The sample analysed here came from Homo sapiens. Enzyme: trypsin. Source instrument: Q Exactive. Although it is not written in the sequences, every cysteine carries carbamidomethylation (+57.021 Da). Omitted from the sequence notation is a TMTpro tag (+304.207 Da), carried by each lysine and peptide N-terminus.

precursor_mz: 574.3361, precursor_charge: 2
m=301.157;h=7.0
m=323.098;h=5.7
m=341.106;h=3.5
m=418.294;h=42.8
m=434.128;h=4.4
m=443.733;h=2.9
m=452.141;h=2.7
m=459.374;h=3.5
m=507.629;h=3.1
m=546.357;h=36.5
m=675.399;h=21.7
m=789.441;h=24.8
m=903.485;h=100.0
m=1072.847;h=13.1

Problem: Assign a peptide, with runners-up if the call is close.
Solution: IQENNII
Match confidence: 0.95
Alternative assignments: none in contention

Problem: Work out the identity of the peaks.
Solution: b_5 903.485 | b_1 418.294 | b_2 546.357 | b_4 789.441 | b_3 675.399

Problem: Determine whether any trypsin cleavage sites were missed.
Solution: Missed sites: 0.

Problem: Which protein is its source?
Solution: FAD-dependent oxidoreductase domain-containing protein 1 (FOXRED1, Q96CU9), residues 480 to 486.

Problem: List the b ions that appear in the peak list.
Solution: b1, b2, b3, b4 and b5.